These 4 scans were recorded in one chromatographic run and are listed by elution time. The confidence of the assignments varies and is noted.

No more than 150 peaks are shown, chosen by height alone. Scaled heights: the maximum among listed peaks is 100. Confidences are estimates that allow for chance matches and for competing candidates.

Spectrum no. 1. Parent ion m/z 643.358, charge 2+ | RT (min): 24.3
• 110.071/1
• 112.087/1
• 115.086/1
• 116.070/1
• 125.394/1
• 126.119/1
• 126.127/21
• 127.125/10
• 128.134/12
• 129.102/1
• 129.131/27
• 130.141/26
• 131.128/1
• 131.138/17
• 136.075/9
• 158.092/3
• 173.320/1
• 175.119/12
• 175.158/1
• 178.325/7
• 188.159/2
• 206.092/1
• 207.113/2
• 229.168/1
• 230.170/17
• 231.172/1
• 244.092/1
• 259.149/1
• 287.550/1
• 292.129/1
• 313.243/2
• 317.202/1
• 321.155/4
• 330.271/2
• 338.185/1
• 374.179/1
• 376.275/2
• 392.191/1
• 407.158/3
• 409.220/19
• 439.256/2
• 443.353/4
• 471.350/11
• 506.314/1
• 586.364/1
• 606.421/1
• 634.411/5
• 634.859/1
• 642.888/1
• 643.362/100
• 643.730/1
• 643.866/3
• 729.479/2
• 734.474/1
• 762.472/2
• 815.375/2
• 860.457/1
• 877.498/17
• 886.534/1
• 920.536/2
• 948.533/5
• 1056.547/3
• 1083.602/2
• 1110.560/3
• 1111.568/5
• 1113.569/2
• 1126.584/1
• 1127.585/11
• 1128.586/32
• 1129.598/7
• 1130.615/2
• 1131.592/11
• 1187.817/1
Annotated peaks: 175.119 y1 | 338.185 y2 | 409.220 y3 | 815.375 y6 | 471.350 b2 | 634.411 b3 | 762.472 b4 | 877.498 b5 | 439.256 b5^2+ | 948.533 b6 | 158.092 y1-17 | 321.155 y2-17 | 392.191 y3-17 | 860.457 b5-17 | 330.271 a1 | 443.353 a2 | 606.421 a3 | 734.474 a4 | 920.536 a6 | 634.859 prec-17^2+ | 643.362 prec^2+ | 244.092 internal QD | 292.129 internal YQ | 407.158 internal YQD | 112.087 immonium R-17 | 136.075 immonium Y | 230.170 cleaved tag | 126.119 tag reporter | 126.127 tag reporter | 127.125 tag reporter | 128.134 tag reporter | 129.131 tag reporter | 130.141 tag reporter | 131.138 tag reporter | 231.172 cleaved tag 13C | 643.866 prec^2+ 13C
Sequence: K[TMT6plex]IYQDAYR 45%; else [TMT6plex]-KIYQDAYR 30%
Too few site-determining ions to place the modification firmly.
Observed mass: 1284.701 Da

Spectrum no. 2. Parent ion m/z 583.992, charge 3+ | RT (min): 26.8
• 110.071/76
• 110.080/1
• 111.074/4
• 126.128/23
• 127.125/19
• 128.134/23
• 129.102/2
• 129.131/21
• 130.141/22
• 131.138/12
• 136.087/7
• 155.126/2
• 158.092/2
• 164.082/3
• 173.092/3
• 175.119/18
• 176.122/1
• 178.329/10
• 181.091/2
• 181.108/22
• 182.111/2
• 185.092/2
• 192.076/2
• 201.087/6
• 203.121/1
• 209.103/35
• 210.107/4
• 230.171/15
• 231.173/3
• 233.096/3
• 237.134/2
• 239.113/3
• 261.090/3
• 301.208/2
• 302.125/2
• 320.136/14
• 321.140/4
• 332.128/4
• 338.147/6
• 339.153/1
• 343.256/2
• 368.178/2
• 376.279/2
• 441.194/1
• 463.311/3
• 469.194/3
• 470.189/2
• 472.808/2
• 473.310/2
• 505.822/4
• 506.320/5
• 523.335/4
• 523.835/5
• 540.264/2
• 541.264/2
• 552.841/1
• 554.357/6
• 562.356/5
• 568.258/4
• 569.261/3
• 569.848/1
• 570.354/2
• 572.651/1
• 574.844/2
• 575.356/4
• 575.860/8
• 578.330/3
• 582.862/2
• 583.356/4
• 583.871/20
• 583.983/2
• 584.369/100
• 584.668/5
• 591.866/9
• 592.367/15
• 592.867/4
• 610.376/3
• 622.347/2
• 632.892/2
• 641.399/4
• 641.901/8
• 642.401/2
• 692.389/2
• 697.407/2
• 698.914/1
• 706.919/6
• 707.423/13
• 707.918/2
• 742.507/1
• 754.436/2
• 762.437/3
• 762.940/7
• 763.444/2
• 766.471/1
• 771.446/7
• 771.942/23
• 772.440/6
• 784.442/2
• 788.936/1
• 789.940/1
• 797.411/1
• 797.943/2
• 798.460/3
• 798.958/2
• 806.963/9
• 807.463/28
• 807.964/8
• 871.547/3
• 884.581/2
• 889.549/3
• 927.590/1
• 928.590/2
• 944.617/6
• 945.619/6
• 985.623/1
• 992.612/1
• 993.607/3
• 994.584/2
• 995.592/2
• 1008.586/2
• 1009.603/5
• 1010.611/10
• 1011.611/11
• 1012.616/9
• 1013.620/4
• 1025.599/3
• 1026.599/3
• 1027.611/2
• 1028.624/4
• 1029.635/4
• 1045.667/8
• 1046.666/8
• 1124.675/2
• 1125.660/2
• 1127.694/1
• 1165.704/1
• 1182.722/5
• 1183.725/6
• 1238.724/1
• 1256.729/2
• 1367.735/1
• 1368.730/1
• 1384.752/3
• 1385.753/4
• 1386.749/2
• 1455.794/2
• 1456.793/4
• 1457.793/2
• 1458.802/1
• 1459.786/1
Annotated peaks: 175.119 y1 | 944.617 y6 | 472.808 y6^2+ | 1045.667 y7 | 523.335 y7^2+ | 1182.722 y8 | 591.866 y8^2+ | 641.399 y9^2+ | 706.919 y10^2+ | 771.446 y11^2+ | 806.963 y12^2+ | 209.103 b2 | 338.147 b3 | 469.194 b4 | 568.258 b5 | 158.092 y1-17 | 927.590 y6-17 | 1028.624 y7-17 | 1165.704 y8-17 | 632.892 y9-17^2+ | 762.437 y11-18^2+ | 762.940 y11-17^2+ | 797.943 y12-18^2+ | 798.460 y12-17^2+ | 320.136 b3-18 | 181.108 a2 | 441.194 a4 | 540.264 a5 | 578.330 prec-17^3+ | 173.092 internal AE-28 | 201.087 internal AE | 233.096 internal EM-28 | 237.134 internal VH | 239.113 internal HT | 261.090 internal EM | 332.128 internal AEM | 368.178 internal MVH | 110.071 immonium H | 230.171 cleaved tag | 126.128 tag reporter | 127.125 tag reporter | 128.134 tag reporter | 129.131 tag reporter | 130.141 tag reporter | 131.138 tag reporter | 111.074 immonium H 13C | 176.122 y1 13C | 182.111 a2 13C | 210.107 b2 13C | 231.173 cleaved tag 13C | 321.140 b3-18 13C | 339.153 b3 13C | 473.310 y6^2+ 13C | 523.835 y7^2+ 13C | 541.264 a5 13C | 569.261 b5 13C | 763.444 y11-17^2+ 13C | 798.958 y12-17^2+ 13C | 928.590 y6-17 13C | 945.619 y6 13C | 1029.635 y7-17 13C | 1046.666 y7 13C | 1183.725 y8 13C
Sequence: HAEMVHTGLK[TMT6plex]LER 99%
Backbone bonds with an ion: 8 of 12
Species: Homo sapiens
Observed mass: 1748.954 Da

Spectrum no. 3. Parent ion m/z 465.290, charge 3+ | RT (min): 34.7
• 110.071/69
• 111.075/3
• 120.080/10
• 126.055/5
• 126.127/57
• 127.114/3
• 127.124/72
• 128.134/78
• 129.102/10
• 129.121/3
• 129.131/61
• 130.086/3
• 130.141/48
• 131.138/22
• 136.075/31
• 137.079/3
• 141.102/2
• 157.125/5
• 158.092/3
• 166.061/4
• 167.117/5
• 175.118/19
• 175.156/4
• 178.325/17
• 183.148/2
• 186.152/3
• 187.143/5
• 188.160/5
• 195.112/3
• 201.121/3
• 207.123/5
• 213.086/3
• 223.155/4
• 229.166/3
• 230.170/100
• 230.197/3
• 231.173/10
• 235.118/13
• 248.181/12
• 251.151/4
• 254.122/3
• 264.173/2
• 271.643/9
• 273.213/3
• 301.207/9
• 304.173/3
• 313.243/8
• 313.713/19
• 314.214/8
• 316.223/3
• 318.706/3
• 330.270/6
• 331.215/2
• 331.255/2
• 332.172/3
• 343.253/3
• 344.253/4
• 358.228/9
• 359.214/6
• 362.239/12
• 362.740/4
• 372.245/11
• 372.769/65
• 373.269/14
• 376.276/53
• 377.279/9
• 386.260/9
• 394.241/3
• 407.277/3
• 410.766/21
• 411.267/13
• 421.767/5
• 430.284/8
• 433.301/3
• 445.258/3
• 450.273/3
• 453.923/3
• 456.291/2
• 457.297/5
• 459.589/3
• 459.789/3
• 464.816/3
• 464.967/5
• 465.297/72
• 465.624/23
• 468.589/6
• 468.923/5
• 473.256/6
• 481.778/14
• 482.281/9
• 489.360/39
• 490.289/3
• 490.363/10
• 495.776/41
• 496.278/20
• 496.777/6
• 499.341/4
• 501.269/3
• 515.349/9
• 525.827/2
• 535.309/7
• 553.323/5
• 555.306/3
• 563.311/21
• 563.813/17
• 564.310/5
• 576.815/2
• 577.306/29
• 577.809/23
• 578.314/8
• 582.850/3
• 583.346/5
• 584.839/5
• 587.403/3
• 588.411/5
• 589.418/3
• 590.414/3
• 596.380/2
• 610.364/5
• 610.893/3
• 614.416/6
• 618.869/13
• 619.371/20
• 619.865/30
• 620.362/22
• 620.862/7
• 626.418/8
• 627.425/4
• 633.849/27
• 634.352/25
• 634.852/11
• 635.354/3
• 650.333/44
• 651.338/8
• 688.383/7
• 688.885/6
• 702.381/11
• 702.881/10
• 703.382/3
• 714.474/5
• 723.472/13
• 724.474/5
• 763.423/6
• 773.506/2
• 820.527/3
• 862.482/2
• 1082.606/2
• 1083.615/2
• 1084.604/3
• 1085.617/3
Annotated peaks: 175.118 y1 | 316.223 y3^2+ | 372.769 y4^2+ | 430.284 y5^2+ | 301.207 b1 | 372.245 b2 | 535.309 b3 | 650.333 b4 | 763.423 b5 | 862.482 b6 | 610.364 b7^2+ | 158.092 y1-17 | 515.349 y2-17 | 614.416 y3-17 | 421.767 y5-17^2+ | 273.213 a1 | 344.253 a2 | 136.075 immonium Y | 230.170 cleaved tag | 126.127 tag reporter | 127.124 tag reporter | 128.134 tag reporter | 129.131 tag reporter | 130.141 tag reporter | 131.138 tag reporter | 137.079 immonium Y 13C | 231.173 cleaved tag 13C | 373.269 y4^2+ 13C | 651.338 b4 13C
Sequence: [TMT6plex]-AAYN[Deamidated]LVK[TMT6plex]R 99%
Backbone bonds with an ion: 7 of 7
Species: Homo sapiens
Observed mass: 1392.848 Da

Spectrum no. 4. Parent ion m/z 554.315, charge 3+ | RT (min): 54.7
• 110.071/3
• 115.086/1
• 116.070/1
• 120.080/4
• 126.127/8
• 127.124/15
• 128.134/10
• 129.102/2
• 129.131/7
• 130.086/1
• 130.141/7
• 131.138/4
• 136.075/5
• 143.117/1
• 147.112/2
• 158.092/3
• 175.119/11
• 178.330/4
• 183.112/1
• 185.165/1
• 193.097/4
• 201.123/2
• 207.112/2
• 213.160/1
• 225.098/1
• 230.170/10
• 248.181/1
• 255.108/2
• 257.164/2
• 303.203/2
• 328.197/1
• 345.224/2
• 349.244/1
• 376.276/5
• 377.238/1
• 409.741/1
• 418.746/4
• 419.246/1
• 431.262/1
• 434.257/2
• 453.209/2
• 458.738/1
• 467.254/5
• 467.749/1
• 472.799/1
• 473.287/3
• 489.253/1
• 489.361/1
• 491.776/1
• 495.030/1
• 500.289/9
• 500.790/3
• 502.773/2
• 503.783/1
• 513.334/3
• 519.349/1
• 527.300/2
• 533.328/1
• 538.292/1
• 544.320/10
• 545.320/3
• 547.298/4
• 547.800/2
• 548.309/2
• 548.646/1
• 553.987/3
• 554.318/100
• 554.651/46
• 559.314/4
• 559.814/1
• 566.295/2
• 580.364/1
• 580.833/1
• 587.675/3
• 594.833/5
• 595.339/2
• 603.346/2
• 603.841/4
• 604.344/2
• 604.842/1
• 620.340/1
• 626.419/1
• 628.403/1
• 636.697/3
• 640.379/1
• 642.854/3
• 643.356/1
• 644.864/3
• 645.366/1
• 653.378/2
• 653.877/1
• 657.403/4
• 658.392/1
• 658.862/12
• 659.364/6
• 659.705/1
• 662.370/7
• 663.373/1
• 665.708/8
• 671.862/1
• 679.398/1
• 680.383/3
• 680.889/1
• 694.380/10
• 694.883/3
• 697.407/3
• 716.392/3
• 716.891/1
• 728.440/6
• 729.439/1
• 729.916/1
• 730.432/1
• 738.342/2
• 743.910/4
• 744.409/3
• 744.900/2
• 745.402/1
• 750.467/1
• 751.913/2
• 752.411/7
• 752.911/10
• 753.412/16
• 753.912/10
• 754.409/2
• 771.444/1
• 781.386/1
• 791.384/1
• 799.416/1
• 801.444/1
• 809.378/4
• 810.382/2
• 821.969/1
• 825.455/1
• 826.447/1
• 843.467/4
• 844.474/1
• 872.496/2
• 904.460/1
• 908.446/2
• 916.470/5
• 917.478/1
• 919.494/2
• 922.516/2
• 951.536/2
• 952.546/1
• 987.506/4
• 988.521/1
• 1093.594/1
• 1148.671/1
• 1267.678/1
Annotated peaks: 175.119 y1 | 345.224 y3 | 473.287 y4 | 544.320 y5 | 657.403 y6 | 728.440 y7 | 843.467 y8 | 500.289 y9^2+ | 642.854 y12^2+ | 377.238 b1 | 434.257 b2 | 662.370 b4 | 409.741 b5^2+ | 467.254 b6^2+ | 502.773 b7^2+ | 559.314 b8^2+ | 594.833 b9^2+ | 658.862 b10^2+ | 694.380 b11^2+ | 743.910 b12^2+ | 158.092 y1-17 | 257.164 y2-17 | 328.197 y3-17 | 640.379 y6-17 | 825.455 y8-18 | 826.447 y8-17 | 491.776 y9-17^2+ | 1267.678 y12-17 | 801.444 b5-17 | 916.470 b6-17 | 458.738 b6-17^2+ | 987.506 b7-17 | 349.244 a1 | 519.349 a3 | 548.309 prec-18^3+ | 554.318 prec^3+ | 120.080 immonium F | 230.170 cleaved tag | 126.127 tag reporter | 127.124 tag reporter | 128.134 tag reporter | 129.131 tag reporter | 130.141 tag reporter | 131.138 tag reporter | 500.790 y9^2+ 13C | 545.320 y5 13C | 548.646 prec-18^3+ 13C | 554.651 prec^3+ 13C | 559.814 b8^2+ 13C | 595.339 b9^2+ 13C | 643.356 y12^2+ 13C | 659.364 b10^2+ 13C | 663.373 b4 13C | 694.883 b11^2+ 13C | 729.439 y7 13C | 744.409 b12^2+ 13C | 844.474 y8 13C | 917.478 b6-17 13C
Sequence: [TMT6plex]-FGIDRDAIAQAVR 99%
Backbone bonds with an ion: 11 of 12
Species: Homo sapiens
Observed mass: 1659.923 Da

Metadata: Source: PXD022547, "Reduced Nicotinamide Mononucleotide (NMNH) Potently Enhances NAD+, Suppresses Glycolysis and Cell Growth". organism=Homo sapiens. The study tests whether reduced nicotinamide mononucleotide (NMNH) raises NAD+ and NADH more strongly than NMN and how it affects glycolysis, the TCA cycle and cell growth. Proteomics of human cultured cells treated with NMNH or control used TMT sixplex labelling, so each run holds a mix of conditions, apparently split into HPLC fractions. Conditions of this sample: material: cultured cells. The protein sample was treated with trypsin for digestion. MS instrument: Orbitrap Fusion Lumos | fragmentation: HCD.